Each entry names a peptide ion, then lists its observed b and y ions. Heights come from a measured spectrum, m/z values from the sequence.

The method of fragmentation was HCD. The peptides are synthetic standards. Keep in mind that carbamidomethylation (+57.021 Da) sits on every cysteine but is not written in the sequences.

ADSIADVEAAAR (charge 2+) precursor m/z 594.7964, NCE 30
(175.119, 50) y1
(187.071, 120) b2
(246.156, 30) y2
(274.103, 280) b3
(317.193, 40) y3
(387.187, 70) b4
(388.230, 120) y4
(458.225, 20) b5
(517.273, 240) y5
(573.251, 10) b6
(616.341, 230) y6
(731.368, 460) y7
(802.405, 999) y8
(915.489, 90) y9
(1002.521, 80) y10

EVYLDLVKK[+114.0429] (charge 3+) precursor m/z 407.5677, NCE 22
(229.118, 410) b2
(244.663, 120) y3(2+)
(301.205, 190) y4(2+)
(358.719, 190) y5(2+)
(389.251, 999) y2
(392.182, 490) b3
(415.261, 450) y6(2+)
(488.319, 899) y3
(496.792, 809) y7(2+)
(505.266, 110) b4
(601.403, 380) y4
(620.293, 240) b5
(716.430, 989) y5
(733.377, 130) b6
(829.514, 80) y6

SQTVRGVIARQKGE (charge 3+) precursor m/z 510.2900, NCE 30
(148.060, 83) y1
(205.082, 83) y2
(216.098, 250) b2
(606.862, 83) y11(2+)
(657.386, 999) y12(2+)
(662.894, 333) b12(2+)
(688.374, 83) y6
(691.405, 83) b13(2+)

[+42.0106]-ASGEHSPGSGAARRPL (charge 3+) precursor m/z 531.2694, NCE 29
(201.087, 55) b2
(229.155, 28) y2
(258.108, 69) b3
(383.162, 14) b8(2+)
(387.151, 28) b4
(442.757, 14) y9(2+)
(491.283, 680) y10(2+)
(524.210, 153) b5
(534.799, 999) y11(2+)
(603.329, 805) y12(2+)
(611.242, 83) b6
(667.850, 139) y13(2+)
(682.327, 14) b14(2+)
(696.361, 236) y14(2+)
(730.853, 42) b15(2+)
(739.877, 236) y15(2+)

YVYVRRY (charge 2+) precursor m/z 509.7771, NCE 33
(263.139, 110) b2
(297.180, 10) y4(2+)
(338.182, 30) y2
(378.711, 30) y5(2+)
(419.240, 40) b6(2+)
(428.245, 999) y6(2+)
(593.352, 30) y4
(681.372, 20) b5
(756.415, 30) y5

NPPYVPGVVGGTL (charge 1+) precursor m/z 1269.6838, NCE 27
(212.103, 20) b2
(309.156, 20) b3
(446.261, 20) y5
(472.219, 50) b4
(571.287, 210) b5
(668.340, 10) b6
(699.404, 999) y8
(725.362, 20) b7
(798.472, 80) y9
(824.430, 110) b8
(923.499, 100) b9
(980.520, 20) b10
(1037.542, 20) b11
(1058.588, 90) y11
(1138.589, 30) b12
(1155.641, 270) y12

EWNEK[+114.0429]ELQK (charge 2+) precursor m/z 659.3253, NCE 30
(147.113, 480) y1
(275.171, 290) y2
(316.129, 130) b2
(388.255, 310) y3
(430.172, 60) b3
(444.743, 60) y6(2+)
(501.764, 160) y7(2+)
(517.298, 460) y4
(559.215, 30) b4
(594.804, 120) y8(2+)
(759.436, 619) y5
(801.353, 30) b5
(888.479, 440) y6
(1002.521, 999) y7
(1171.538, 40) b8

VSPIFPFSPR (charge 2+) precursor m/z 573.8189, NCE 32
(187.108, 90) b2
(272.172, 20) y2
(284.160, 20) b3
(302.166, 60) y5(2+)
(359.204, 30) y3
(375.700, 140) y6(2+)
(397.245, 30) b4
(480.769, 509) y8(2+)
(506.272, 40) y4
(524.285, 20) y9(2+)
(544.313, 30) b5
(603.325, 999) y5
(750.393, 979) y6
(863.477, 180) y7
(960.530, 280) y8
(1047.562, 20) y9

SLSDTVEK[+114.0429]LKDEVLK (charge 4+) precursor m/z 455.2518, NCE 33
(147.113, 400) y1
(201.123, 490) b2
(260.197, 310) y2
(288.155, 80) b3
(359.265, 80) y3
(366.219, 20) y6(2+)
(403.182, 90) b4
(422.761, 50) y7(2+)
(488.308, 120) y4
(504.230, 200) b5
(543.830, 360) y8(2+)
(603.335, 190) y5
(608.351, 999) y9(2+)
(657.885, 490) y10(2+)
(708.409, 549) y11(2+)
(731.430, 200) y6
(765.922, 220) y12(2+)
(809.438, 90) y13(2+)
(844.514, 220) y7
(1086.652, 50) y8
(1215.658, 50) b10

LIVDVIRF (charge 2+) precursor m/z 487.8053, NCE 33
(166.086, 40) y1
(227.175, 220) b2
(322.187, 30) y2
(326.244, 10) b3
(435.271, 50) y3
(534.340, 260) y4
(649.367, 380) y5
(748.435, 999) y6
(861.519, 80) y7